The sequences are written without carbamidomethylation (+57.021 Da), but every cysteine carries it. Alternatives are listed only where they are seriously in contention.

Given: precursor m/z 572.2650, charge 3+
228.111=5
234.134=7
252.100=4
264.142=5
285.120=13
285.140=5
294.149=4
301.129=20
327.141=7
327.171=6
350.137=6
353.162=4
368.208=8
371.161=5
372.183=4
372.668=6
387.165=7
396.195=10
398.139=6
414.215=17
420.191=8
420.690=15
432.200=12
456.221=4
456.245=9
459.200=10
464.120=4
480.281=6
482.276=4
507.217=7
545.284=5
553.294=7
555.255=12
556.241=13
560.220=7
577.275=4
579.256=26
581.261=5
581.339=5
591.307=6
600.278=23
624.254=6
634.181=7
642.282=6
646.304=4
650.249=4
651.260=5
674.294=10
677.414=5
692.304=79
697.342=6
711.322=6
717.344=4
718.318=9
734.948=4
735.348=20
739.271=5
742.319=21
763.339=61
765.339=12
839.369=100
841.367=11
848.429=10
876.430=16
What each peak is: 285.120 [y2 +HE]; 579.256 [y4 +FF]; 742.319 [y5 +Y]; 839.369 [y6 +P]; 420.191 [y6++]; 301.129 [b2 +HY]; 414.215 [b3 +I]; 577.275 [b4 +Y]; 692.304 [b5 +D]; 763.339 [b6 +A]; 876.430 [b7 +L]; 642.282 [y10-H2O++]; 396.195 [b3-H2O]; 674.294 [b5-H2O]; 735.348 [a6]; 848.429 [a7]; 350.137 [int YDA]; 432.200 [int FFH]
Shortlist: {"HYIYDALPYFFHE": 0.99}
Calculated monoisotopic mass: 1713.7827 Da; Mass error: -5.6 ppm; Intensity explained: 58%; Cleavages seen: 9 of 12; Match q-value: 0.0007; Protein's organism: Acetivibrio thermocellus; Measured neutral mass: 1713.773 Da; Order not fixed by the main ion series: H1-Y2, H12-E13

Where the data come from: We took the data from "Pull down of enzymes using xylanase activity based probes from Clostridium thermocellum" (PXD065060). The sample was prepared from Acetivibrio thermocellus DSM 2360. The sample: strain: DSM 2360; material: secretome; medium: MTC medium with cellobiose. Digestion of the proteins employed trypsin. Analysis was carried out on timsTOF HT.